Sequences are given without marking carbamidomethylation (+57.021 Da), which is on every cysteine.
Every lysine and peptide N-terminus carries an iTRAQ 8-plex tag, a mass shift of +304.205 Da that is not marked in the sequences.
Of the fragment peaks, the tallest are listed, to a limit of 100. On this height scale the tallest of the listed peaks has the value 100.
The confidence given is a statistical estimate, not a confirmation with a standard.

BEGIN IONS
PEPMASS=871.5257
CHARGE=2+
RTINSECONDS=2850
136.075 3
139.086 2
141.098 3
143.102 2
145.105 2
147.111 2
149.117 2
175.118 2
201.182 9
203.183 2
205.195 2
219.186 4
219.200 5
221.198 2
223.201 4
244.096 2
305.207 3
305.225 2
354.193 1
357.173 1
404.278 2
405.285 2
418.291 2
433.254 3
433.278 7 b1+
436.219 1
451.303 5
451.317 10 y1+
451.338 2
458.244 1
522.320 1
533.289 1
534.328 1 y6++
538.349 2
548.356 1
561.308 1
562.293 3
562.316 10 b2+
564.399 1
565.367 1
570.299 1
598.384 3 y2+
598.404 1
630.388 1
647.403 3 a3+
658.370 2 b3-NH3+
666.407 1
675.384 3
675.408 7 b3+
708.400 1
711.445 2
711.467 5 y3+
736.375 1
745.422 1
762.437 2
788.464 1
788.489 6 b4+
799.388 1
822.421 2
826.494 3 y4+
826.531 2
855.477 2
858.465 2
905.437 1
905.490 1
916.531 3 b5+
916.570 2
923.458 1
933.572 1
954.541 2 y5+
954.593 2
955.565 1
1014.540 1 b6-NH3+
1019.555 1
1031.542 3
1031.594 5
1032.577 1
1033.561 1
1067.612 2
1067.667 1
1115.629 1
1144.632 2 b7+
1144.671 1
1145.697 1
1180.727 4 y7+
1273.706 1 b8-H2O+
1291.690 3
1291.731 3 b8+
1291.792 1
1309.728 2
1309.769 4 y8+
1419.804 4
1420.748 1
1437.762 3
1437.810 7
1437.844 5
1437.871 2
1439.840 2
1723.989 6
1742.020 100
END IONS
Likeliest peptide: QELIQDLFK
Conf.: 0.99
Runners-up: nothing close
PTMs: only the fixed ones; Formula: C66[13C]14H132N18[15N]2O22; Calculated monoisotopic mass: 1741.0235 Da; Precursor error: +7.6 ppm; Intensity explained: 22%; Backbone bonds with an ion: 8 of 8; Precursor neutral mass: 1741.037 Da; Stretches of unproven order: none

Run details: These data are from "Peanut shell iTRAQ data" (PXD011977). Sample origin: Arachis hypogaea. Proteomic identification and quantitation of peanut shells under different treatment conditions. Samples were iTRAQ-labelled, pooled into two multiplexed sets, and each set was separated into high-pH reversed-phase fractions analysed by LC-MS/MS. Sample details: run type: fraction series; material: shell; extract: high-pH reversed-phase peptide fraction; itraq channels: mixed treatment conditions. Digestion of the proteins employed trypsin. Acquisition was done on TripleTOF 5600.